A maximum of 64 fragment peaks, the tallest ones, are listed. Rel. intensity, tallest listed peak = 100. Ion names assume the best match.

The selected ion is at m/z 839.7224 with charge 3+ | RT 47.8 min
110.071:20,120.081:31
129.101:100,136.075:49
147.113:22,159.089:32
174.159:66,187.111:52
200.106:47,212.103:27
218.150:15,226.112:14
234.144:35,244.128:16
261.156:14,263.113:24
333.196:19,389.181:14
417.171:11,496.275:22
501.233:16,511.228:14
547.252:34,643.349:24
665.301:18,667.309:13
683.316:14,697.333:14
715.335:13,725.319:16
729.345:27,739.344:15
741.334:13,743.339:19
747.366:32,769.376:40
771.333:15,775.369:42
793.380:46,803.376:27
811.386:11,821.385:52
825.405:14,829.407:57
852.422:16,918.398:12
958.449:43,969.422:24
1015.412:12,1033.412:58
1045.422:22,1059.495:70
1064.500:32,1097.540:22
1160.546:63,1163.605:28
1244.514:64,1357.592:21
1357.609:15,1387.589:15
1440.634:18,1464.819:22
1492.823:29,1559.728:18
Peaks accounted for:
147.11 y1 +K
234.14 y2 +S
496.28 y4 +YV
643.35 y5 +F
829.41 y7 +AD
958.45 y8 +E
1059.50 y9 +T
1160.55 y10 +T
200.11 b2 +AQ
918.40 b7
1033.41 b8 +D
1244.51 b10 +PN
1357.59 b11 +L
129.10 y1-H2O
969.42 b8-CH4SO
1015.41 b8-H2O
1440.63 b12-H2O
212.10 int. PN
110.07 immonium H
120.08 immonium F
136.08 immonium Y
159.09 immonium W
Peptide candidates:
  AQWM(+15.99)THFDPNLTTEADFYVSK	0.90
PTMs: oxidation on M4 | Calculated monoisotopic mass: 2516.1318 Da | Bond coverage: 12 of 20 | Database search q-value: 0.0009 | Measured neutral mass: 2516.145 Da | Stretches of unproven order: A1-Q2, W3-F7, P9-N10, A15-D16, Y18-V19

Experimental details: Protein cleavage by trypsin.